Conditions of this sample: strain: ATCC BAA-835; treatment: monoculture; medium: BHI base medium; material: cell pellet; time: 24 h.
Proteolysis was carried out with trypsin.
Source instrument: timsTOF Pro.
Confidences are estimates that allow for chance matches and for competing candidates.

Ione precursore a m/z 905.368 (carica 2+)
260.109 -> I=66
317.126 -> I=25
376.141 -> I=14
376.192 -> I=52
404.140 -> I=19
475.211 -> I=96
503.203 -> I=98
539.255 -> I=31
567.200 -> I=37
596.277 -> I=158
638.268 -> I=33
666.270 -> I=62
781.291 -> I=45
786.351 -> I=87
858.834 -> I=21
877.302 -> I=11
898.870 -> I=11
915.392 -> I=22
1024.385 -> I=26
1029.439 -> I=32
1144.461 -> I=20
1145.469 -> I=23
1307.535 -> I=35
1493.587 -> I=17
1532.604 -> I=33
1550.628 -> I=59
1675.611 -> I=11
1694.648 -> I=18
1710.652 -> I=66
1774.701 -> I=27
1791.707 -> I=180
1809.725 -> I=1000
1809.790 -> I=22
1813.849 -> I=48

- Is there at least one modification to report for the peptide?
  Yes. To report: carbamidomethylation on C2 and oxidation to kynurenine on W9.

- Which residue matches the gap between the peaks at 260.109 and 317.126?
  The gap is 57.017, which matches glycine (G), residue mass 57.021.

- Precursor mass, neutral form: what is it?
  1808.721 Da, which is the difference m/z − 1.00728 multiplied by 2.

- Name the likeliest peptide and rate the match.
  VC[+57.0215]GWYDNEW[+3.9949]GYSNR, 0.90

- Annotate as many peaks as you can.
  376.192 -> y3, 539.255 -> y4, 596.277 -> y5, 786.351 -> y6, 915.392 -> y7, 1029.439 -> y8, 1144.461 -> y9, 1307.535 -> y10, 1493.587 -> y11, 1550.628 -> y12, 1710.652 -> y13, 260.109 -> b2, 317.126 -> b3, 503.203 -> b4, 666.270 -> b5, 781.291 -> b6, 1024.385 -> b8, 1532.604 -> y12-H2O, 475.211 -> a4, 1809.725 -> p, 404.140 -> int C[+57.0215]GW, 567.200 -> int C[+57.0215]GWY, 1145.469 -> y9 M+1

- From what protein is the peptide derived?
  Glyceraldehyde-3-phosphate dehydrogenase (Amuc_1417, B2UKW7), residues 308 to 321.